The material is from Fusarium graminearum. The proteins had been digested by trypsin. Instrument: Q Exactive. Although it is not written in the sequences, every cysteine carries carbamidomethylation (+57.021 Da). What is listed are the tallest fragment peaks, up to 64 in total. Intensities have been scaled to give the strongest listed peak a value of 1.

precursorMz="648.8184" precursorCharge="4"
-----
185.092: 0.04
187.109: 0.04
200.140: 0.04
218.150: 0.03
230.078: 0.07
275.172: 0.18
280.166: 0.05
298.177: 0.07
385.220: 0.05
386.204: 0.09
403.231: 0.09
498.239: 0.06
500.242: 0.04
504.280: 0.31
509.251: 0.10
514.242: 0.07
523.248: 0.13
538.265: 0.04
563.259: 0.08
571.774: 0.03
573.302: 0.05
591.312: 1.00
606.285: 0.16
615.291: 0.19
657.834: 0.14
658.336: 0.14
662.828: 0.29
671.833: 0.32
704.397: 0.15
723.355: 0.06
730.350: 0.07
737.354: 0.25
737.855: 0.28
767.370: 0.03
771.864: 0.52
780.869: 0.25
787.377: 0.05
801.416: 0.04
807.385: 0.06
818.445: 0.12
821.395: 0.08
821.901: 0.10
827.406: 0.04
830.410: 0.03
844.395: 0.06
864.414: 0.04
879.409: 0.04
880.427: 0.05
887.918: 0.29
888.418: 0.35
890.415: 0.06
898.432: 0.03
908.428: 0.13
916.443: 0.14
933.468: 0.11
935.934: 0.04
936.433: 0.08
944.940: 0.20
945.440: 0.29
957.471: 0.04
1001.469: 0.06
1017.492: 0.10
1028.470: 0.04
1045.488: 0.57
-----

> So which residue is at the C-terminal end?
Lysine [K].

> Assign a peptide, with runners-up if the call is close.
YNREPFTHPSLMSVDNLSTQGAK
Confidence in the match: near certain

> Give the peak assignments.
185.092 = internal PS, 187.109 = internal SV, 200.140 = y2-H2O, 218.150 = y2, 230.078 = internal DN, 275.172 = y3, 280.166 = internal PSL-H2O, 298.177 = internal PSL, 385.220 = y4-H2O, 386.204 = y4-NH3, 403.231 = y4, 504.280 = y5, 514.242 = b8-H2O^2, 523.248 = b8^2, 563.259 = b4, 571.774 = b9^2, 573.302 = y6-H2O, 591.312 = y6, 606.285 = b10-H2O^2, 615.291 = b10^2, 662.828 = b11-H2O^2, 671.833 = b11^2, 704.397 = y7, 737.354 = b12^2, 737.855 = b12^2 13C, 771.864 = b13-H2O^2, 780.869 = b13^2, 801.416 = y8-NH3, 807.385 = b6, 818.445 = y8, 821.395 = b14-H2O^2, 821.901 = b14-H2O^2 13C, 830.410 = b14^2, 879.409 = b15-NH3^2, 887.918 = b15^2, 888.418 = b15^2 13C, 890.415 = b7-H2O, 908.428 = b7, 916.443 = y9-NH3, 933.468 = y9, 935.934 = b16-H2O^2, 936.433 = b16-NH3^2, 944.940 = b16^2, 945.440 = b16^2 13C, 1017.492 = a8, 1028.470 = b8-NH3, 1045.488 = b8

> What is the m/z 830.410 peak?
Peak at m/z 830.410, assigned b14^2: the first 14 residues (YNREPFTHPSLMSV), charge 2+.

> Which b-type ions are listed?
b4, b6, b7, b8, b9, b10, b11, b12, b13, b14, b15 and b16.